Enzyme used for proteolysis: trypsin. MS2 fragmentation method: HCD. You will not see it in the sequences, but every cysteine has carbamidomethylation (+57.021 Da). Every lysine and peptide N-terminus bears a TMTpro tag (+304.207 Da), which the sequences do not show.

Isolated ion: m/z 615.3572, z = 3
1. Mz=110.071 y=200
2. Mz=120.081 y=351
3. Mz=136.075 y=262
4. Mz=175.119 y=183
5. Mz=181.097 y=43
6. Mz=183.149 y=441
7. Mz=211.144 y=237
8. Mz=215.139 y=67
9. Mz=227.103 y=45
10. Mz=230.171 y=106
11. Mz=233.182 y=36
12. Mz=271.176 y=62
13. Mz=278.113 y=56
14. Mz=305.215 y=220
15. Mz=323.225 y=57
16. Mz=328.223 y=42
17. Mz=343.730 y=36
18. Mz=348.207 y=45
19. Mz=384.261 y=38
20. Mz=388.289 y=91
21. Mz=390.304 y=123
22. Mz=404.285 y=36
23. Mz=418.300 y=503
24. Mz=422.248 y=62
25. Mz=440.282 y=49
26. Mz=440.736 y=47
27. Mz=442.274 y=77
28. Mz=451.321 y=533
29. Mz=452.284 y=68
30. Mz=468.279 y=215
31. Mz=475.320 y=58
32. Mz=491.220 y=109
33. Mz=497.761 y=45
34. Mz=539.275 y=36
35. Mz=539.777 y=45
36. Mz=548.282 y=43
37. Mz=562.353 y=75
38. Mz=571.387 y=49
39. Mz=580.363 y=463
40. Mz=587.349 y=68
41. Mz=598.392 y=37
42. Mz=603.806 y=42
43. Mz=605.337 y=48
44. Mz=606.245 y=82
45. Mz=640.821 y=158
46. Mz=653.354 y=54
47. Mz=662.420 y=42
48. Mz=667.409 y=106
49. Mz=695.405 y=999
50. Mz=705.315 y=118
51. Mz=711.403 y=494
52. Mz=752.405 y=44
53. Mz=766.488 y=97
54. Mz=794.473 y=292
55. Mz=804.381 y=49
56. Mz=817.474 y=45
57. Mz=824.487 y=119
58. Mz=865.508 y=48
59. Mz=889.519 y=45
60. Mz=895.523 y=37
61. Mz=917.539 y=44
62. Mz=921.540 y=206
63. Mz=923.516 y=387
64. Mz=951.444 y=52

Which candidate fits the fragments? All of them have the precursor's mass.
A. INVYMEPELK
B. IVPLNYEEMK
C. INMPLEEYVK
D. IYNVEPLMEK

Option: D; peptide: IYNVEPLMEK. Ion matches (b and y): 3 for A, 3 for B, 2 for C and 9 for D.

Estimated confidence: 0.99
Explained peaks: 136.075 (Y immonium) | 183.149 (int PL-CO) | 211.144 (int PL) | 227.103 (int EP) | 278.113 (int YN) | 305.215 (intact tag) | 390.304 (a1) | 418.300 (b1) | 451.321 (y1) | 562.353 (y2-H2O) | 580.363 (y2) | 667.409 (a3) | 695.405 (b3) | 711.403 (y3) | 794.473 (b4) | 824.487 (y4) | 895.523 (a5) | 921.540 (y5) | 923.516 (b5)